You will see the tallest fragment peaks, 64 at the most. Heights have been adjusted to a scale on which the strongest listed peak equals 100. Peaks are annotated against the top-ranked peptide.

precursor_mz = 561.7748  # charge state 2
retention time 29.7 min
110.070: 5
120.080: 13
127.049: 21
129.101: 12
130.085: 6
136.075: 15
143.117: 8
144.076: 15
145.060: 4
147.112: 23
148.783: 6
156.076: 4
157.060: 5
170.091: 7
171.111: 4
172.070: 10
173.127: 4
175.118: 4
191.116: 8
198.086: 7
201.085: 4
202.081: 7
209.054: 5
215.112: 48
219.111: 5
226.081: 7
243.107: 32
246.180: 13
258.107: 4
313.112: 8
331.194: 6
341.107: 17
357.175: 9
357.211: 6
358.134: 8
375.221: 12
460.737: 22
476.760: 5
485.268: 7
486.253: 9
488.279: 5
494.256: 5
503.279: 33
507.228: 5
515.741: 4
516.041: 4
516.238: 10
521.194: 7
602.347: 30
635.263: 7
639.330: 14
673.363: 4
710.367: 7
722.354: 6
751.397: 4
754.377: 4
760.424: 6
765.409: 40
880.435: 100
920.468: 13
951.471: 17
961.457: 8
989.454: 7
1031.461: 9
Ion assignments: {"147.11": "y1+ +K", "246.18": "y2+ +V", "375.22": "y3+ +E", "503.28": "y4+ +Q", "602.35": "y5+ +V", "765.41": "y6+ +Y", "880.44": "y7+ +D", "951.47": "y8+ +A", "172.07": "b1+ +[Carbamidomethyl]-N", "243.11": "b2+ +A", "358.13": "b3+ +D", "521.19": "b4+ +Y", "129.10": "y1-H2O+", "130.09": "y1-NH3+", "357.21": "y3-H2O+", "485.27": "y4-H2O+", "486.25": "y4-NH3+", "226.08": "b2-NH3+", "341.11": "b3-NH3+", "144.08": "a1+", "215.11": "a2+", "258.11": "internal QE", "357.18": "internal VQE", "136.08": "Imm-Y"}
Candidate peptides:
1. [Carbamidomethyl]-NADYVQEVK [0.85]
Calculated mass: 1121.5353 Da
Share of listed intensity explained: 63%
Organism: Homo sapiens
Order not fixed by the main ion series: none

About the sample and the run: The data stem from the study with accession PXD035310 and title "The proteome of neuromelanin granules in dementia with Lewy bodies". Derived from Homo sapiens. enzyme=trypsin. Peptides were fragmented with HCD and the spectra were recorded on Orbitrap Fusion Lumos.